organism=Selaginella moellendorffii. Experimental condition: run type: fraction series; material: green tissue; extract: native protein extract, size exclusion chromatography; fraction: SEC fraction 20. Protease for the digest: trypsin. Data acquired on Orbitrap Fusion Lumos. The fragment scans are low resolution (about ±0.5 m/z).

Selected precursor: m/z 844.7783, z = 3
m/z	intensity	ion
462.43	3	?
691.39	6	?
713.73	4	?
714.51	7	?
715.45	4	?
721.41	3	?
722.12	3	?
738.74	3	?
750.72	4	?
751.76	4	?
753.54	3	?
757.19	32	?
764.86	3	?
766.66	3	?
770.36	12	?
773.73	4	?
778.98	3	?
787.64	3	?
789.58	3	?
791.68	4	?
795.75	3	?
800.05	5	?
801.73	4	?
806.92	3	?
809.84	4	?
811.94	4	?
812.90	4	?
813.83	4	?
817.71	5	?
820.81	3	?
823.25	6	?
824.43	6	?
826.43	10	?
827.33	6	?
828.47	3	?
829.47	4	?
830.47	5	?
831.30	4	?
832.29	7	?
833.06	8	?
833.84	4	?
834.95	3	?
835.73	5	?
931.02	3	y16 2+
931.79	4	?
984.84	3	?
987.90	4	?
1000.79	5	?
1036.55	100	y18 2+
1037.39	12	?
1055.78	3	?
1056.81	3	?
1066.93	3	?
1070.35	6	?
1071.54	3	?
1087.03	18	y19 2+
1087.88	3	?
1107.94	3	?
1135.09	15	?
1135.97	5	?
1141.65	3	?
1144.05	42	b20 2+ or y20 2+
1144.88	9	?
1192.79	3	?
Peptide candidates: {"FVNTPLYVVHVM[+15.9949]SIDALEEIAR": "good"}
Modifications: oxidation on M12
Molecular formula: C115H182N28O34S
Precursor error: +1.4 ppm
Matched intensity: 35%
Bond coverage: 3 of 21
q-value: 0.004
Neutral mass: 2531.313 Da
Residues the ladder does not order: F1-N3, P5-L6, Y7-R22